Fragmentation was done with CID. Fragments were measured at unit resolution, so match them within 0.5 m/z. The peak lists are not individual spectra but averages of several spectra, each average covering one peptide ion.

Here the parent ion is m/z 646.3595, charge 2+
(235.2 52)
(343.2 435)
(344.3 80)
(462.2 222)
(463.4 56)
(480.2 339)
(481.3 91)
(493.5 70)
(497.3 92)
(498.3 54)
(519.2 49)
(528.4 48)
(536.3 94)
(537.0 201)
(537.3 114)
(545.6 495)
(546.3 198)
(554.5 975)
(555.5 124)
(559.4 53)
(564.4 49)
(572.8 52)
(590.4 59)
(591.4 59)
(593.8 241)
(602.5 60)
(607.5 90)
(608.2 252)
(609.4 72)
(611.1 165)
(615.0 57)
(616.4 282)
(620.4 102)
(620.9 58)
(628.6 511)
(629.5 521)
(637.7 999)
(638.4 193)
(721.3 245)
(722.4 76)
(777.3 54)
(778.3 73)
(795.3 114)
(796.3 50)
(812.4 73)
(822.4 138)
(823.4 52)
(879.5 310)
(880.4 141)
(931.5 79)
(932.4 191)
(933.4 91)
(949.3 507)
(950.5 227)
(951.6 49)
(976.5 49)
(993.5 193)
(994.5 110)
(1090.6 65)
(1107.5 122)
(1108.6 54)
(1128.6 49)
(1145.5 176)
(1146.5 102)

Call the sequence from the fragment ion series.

The 2+ precursor ion, m/z 646.3595, has neutral mass 1290.704 Da.

Here is the y series, read from the C-terminus and starting from water plus a proton (19.018):
y? 343.2: +324.2 = an unread stretch
y? 480.2: +137.0 = H
y? 608.2: +128.0 = K/Q
y? 721.3: +113.1 = L/I
y? 822.4: +101.1 = T
y? 879.5: +57.1 = G
y? 993.5: +114.0 = N
y? 1107.5: +114.0 = N
The whole peptide (MH+) lies 184.2 above the last y ion, matching a gap (could be A + L/I, or P + S, in either order)

b ladder as read from the N-terminus, with a proton (1.007) as the base:
b? 812.4: +811.4 = an unread stretch
b? 949.3: +136.9 = H
b? 1145.5: +196.2 = a gap (could be P + V, in either order)
Last b ion to MH+ minus water: 128.2 = K/Q

Sequence with mass gaps: <184.2>NNGTL(K/Q)H<196.2>(K/Q). L stands for leucine or isoleucine, which have the same mass.

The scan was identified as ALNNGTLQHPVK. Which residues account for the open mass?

184.2 = AL (calculated 184.121)
196.2 = PV (calculated 196.121)
The whole peptide comes to 1290.704 Da, against 1290.704 measured.

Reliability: 99%
Annotation: 343.2 y3; 462.2 y4-H2O; 463.4 y4-H2O 13C; 480.2 y4; 481.3 y4 13C; 497.3 y9++; 554.5 y10++; 608.2 y5; 611.1 y11++; 637.7 precursor-H2O++; 721.3 y6; 722.4 y6 13C; 795.3 b8-NH3; 796.3 b8-NH3 13C; 812.4 b8; 822.4 y7; 823.4 y7 13C; 879.5 y8; 880.4 y8 13C; 931.5 b9-H2O; 932.4 b9-NH3; 933.4 b9-NH3 13C; 949.3 b9; 976.5 y9-NH3; 993.5 y9; 994.5 y9 13C; 1107.5 y10; 1108.6 y10 13C; 1128.6 b11-NH3; 1145.5 b11; 1146.5 b11 13C